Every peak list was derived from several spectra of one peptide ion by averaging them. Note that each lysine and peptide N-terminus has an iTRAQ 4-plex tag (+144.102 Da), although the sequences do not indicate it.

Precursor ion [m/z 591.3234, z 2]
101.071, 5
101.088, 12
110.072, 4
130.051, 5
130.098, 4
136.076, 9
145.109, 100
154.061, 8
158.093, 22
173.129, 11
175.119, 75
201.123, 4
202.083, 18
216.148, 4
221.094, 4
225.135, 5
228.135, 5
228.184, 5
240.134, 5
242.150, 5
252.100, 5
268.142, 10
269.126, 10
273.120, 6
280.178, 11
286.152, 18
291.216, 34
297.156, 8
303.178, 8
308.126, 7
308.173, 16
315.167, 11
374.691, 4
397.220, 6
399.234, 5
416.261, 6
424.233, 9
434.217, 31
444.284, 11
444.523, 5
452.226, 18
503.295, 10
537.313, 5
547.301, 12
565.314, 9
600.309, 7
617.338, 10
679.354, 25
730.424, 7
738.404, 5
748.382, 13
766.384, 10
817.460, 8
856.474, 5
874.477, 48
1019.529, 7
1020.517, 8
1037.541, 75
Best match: YGSLNSLQR
Chance of being right: 0.99
Modified residues: only the fixed ones
Theoretical neutral mass: 1180.6322 Da
Source protein: Chaperone protein ClpB3, chloroplastic (CLPB3, Q9LF37)
Location: 579-587
Organism: Arabidopsis thaliana
Order not shown by the fragments: none
Annotation:
175.119,y1
303.178,y2
416.261,y3
503.295,y4
617.338,y5
730.424,y6
817.460,y7
874.477,y8
308.173,b1
452.226,b3
565.314,b4
679.354,b5
766.384,b6
158.093,y1-NH3
286.152,y2-NH3
399.234,y3-NH3
600.309,y5-NH3
434.217,b3-H2O
547.301,b4-H2O
748.382,b6-H2O
280.178,a1
424.233,a3
537.313,a4
173.129,int(SL-CO)
201.123,int(SL)
202.083,int(NS)
228.135,int(LN)
242.150,int(LQ)
297.156,int(SLN-H2O)
315.167,int(SLN)
101.071,imm Q
136.076,imm Y
145.109,intact tag

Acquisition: The sample was sourced from Arabidopsis thaliana. Precursor fragmentation: HCD.